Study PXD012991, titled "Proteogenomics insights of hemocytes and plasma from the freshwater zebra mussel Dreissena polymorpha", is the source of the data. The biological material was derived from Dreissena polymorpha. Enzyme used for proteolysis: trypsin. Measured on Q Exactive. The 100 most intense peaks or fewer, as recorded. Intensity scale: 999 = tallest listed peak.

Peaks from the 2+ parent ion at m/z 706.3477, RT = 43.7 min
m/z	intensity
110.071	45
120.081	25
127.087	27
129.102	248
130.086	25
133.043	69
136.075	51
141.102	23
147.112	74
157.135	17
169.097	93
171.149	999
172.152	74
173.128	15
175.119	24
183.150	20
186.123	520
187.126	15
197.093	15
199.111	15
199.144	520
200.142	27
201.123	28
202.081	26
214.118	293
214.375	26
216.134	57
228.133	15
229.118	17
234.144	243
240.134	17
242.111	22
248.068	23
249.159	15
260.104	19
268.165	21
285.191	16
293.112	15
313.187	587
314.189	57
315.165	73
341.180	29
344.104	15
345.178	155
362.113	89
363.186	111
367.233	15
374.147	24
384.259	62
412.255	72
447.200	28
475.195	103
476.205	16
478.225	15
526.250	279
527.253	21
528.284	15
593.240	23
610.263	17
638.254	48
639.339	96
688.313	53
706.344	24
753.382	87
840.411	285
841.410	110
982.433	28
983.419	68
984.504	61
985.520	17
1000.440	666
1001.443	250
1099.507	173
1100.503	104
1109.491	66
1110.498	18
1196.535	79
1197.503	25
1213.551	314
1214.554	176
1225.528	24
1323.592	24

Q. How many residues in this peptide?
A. The peptide has 12 residues.

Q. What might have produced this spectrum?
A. VVNVC[+57.0215]SNLYESK
Certainty: almost certain, 99%

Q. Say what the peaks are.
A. 171.149 (a_2), 1000.440 (y_8), 313.187 (b_3), 199.144 (b_2), 186.123 (VN-CO internal), 1213.551 (y_10), 214.118 (VN internal), 840.411 (y_7), 526.250 (y_4), 1001.443 (y_8 isotope), 129.102 (y_1-H2O), 234.144 (y_2), 1214.554 (y_10 isotope), 1099.507 (y_9), 345.178 (y_3-H2O), 363.186 (y_3), 841.410 (y_7 isotope), 1100.503 (y_9 isotope), 475.195 (C[+57.0215]SNL internal), 639.339 (y_5), 362.113 (C[+57.0215]SN internal), 753.382 (y_6), 172.152 (a_2 isotope), 147.112 (y_1), 315.165 (SNL internal), 412.255 (b_4), 133.043 (imm. C(cam)), 983.419 (y_8-NH3), 384.259 (a_4), 314.189 (b_3 isotope), 216.134 (y_2-H2O), 136.075 (imm. Y), 982.433 (y_8-H2O), 202.081 (SN internal), 130.086 (y_1-NH3), 374.147 (NVC[+57.0215] internal), 706.344 (prec^2), 248.068 (C[+57.0215]S internal), 527.253 (y_4 isotope), 260.104 (VC[+57.0215] internal), 285.191 (a_3), 293.112 (YE internal), 187.126 (VN-CO internal isotope), 344.104 (C[+57.0215]SN-H2O internal), 228.133 (NL internal)

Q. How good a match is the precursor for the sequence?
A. The m/z should be 706.3479 in theory, so the error is -0.3 ppm.

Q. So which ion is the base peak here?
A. The peak at m/z 171.149 comes from a_2, that is, the first 2 residues (VV), charge 1+, minus CO.

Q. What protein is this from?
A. ATP synthase subunit a (ATP6, A0A1P8NLW5), residues 56 to 67.